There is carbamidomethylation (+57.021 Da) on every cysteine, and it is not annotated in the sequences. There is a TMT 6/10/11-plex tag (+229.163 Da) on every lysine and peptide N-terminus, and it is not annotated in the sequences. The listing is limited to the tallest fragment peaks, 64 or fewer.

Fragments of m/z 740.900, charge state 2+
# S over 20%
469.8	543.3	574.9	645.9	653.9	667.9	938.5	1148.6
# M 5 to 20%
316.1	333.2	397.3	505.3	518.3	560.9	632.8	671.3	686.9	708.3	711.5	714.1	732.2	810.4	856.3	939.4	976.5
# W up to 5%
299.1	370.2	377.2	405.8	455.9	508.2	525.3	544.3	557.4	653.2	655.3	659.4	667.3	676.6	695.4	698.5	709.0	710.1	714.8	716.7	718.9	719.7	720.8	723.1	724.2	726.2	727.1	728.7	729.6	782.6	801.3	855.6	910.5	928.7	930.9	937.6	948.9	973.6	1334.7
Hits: {"FQPHAQPIWQ": "confident, 99%"}
Chemical formula: C68[13C]4H102N17[15N]O16
Theoretical neutral mass: 1479.7826 Da
Backbone bonds with an ion: 7 of 9
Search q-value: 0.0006
Precursor neutral mass: 1479.785 Da
Order not fixed by the main ion series: P3-A5
Fragment ions:
316.1  y(2)-17
333.2  y(2)
377.2  b(1)
469.8  b(6)(2+)
505.3  b(2)
518.3  b(7)(2+)
525.3  y(4)-18
543.3  y(4)
544.3  y(4) 13C
574.9  b(8)(2+)
667.9  b(9)(2+)
671.3  y(5)
711.5  a(4)
732.2  p-18(2+)
810.4  b(5)
910.5  a(6)
938.5  b(6)
939.4  b(6) 13C
976.5  y(8)
1148.6  b(8)
1334.7  b(9)

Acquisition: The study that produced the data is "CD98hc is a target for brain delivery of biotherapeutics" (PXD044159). Biological source: Homo sapiens. Protein cleavage by trypsin. The instrument was Orbitrap Fusion, and the fragmentation method was CID. Expect fragment mass errors of up to 0.5 m/z.